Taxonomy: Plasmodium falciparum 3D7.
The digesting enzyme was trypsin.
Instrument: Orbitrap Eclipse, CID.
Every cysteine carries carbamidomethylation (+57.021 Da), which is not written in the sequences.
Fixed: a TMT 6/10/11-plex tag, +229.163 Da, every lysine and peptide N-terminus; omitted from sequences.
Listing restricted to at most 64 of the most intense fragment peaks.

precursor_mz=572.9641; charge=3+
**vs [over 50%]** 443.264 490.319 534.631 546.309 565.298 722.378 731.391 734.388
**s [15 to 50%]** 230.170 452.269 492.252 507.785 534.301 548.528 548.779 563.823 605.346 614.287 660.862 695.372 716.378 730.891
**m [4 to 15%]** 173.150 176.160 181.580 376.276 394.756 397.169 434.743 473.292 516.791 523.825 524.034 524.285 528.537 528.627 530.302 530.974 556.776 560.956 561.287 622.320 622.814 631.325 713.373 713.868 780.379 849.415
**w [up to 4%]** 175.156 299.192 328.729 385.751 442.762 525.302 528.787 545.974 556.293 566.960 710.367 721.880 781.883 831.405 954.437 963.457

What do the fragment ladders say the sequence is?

A precursor at m/z 572.9641 with charge 3+ means a neutral mass of 1715.870 Da.

y ions: C-terminus first, starting mass water plus a proton (19.018):
y1 376.276: +357.258 = K(+229.16)
y2 490.319: +114.043 = N
y3 605.346: +115.027 = D
y4 734.388: +129.042 = E
y5 849.415: +115.027 = D
y6 963.457: +114.042 = N
Subtracting the last y ion from MH+: 753.42 = residues left unassigned

Putting the steps together: (753.42 Da)NDEDNK. This is not a full sequence.

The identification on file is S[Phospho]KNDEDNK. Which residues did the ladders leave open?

753.42 = [TMT6plex]-S[Phospho]K[TMT6plex] (calculated 753.419)
The whole peptide comes to 1715.870 Da, against 1715.870 measured.

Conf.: 0.99
Explained peaks: 376.28 y1 +K, 490.32 y2 +N, 605.35 y3 +D, 734.39 y4 +E, 849.42 y5 +D, 963.46 y6 +N, 660.86 y7 2+ +K, 397.17 b1 +S[Phospho], 434.74 b3 2+ +KN, 492.25 b4 2+ +D, 556.78 b5 2+ +E, 614.29 b6 2+ +D, 473.29 y2-NH3, 716.38 y4-H2O, 831.41 y5-H2O, 328.73 b2-H3PO4 2+, 385.75 b3-H3PO4 2+, 443.26 b4-H3PO4 2+, 507.79 b5-H3PO4 2+, 565.30 b6-H3PO4 2+, 622.32 b7-H3PO4 2+, 566.96 precursor-H2O 3+, 230.17 intact tag